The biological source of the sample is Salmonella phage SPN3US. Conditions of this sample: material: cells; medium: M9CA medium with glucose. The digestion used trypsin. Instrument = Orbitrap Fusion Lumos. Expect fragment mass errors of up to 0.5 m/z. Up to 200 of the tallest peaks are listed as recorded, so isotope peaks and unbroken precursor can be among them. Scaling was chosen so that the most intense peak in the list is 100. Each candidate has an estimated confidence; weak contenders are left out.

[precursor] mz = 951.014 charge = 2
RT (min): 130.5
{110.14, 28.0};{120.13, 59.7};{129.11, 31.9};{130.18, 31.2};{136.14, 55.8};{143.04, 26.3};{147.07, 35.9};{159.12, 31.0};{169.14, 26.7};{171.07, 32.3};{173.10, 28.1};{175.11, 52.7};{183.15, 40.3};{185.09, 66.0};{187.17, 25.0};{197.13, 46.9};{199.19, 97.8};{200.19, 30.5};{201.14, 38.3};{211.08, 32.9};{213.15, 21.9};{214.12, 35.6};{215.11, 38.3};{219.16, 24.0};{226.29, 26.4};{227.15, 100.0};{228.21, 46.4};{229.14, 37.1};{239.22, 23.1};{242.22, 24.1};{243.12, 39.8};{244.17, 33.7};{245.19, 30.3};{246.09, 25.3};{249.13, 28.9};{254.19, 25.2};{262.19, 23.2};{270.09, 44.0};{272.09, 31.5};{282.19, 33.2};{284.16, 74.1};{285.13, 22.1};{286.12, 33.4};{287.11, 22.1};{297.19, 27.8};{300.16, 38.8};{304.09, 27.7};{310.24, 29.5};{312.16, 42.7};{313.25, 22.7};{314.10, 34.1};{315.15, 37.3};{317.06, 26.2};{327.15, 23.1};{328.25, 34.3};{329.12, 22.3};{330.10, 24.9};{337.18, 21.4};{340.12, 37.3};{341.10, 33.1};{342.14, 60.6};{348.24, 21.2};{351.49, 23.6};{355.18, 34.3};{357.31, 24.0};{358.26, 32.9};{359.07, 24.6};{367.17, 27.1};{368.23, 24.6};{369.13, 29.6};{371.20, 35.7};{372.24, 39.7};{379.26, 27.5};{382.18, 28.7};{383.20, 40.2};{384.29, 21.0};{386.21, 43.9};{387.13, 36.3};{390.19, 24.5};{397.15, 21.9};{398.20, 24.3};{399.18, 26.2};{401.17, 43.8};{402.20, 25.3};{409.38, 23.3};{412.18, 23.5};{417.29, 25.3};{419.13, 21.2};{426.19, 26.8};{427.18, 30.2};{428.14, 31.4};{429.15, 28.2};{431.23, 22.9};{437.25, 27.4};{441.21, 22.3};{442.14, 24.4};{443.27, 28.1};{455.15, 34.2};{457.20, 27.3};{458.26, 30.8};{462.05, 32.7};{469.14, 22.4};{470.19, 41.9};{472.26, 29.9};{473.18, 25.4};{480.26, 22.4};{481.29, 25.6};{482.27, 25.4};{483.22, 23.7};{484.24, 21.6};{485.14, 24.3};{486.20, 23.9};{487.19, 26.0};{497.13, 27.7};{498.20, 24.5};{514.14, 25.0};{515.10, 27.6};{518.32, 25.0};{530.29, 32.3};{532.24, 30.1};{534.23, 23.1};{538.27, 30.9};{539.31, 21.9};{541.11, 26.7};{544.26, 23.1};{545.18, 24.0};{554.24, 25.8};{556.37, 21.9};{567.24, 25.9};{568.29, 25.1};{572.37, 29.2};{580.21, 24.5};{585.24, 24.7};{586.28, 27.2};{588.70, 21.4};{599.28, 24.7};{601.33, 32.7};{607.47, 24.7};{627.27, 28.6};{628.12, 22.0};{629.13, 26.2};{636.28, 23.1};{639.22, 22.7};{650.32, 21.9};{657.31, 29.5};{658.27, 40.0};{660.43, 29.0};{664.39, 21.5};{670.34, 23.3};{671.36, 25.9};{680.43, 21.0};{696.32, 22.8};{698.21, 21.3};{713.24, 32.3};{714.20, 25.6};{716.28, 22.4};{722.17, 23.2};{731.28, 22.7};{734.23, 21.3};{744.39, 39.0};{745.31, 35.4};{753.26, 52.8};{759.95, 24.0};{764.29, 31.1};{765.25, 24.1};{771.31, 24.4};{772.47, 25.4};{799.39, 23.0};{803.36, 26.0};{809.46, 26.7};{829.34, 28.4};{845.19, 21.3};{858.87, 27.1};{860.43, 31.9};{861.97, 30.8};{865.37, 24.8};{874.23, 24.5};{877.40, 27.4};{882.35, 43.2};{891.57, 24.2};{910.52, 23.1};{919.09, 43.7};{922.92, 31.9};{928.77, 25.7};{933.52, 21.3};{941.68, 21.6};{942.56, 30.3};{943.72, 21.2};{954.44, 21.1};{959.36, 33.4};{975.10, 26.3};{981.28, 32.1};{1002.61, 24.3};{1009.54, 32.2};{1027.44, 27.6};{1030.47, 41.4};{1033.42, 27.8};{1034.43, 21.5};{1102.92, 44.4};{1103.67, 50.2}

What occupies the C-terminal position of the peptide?
Residue: arginine (R).

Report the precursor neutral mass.
Multiplying (m/z − 1.00728) by 2 gives a neutral mass of 1900.013 Da.

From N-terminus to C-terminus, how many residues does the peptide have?
18 residues in total.

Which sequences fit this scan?
LIDITTDVAVDSGALLER (secure, 99%)

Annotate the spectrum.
{"175.11": "y1", "199.19": "a2", "227.15": "b2", "304.09": "y2", "314.10": "a3", "342.14": "b3", "399.18": "y3-H2O", "417.29": "y3", "437.25": "b4-H2O", "455.15": "b4", "530.29": "y4", "538.27": "b5-H2O", "556.37": "b5", "601.33": "y5", "657.31": "b6", "658.27": "y6", "860.43": "y8", "959.36": "y9", "1030.47": "y10"}

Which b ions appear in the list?
b2, b3, b4, b5 and b6.

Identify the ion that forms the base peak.
The peak at m/z 227.15 comes from b2, that is, the first 2 residues (LI), charge 1+.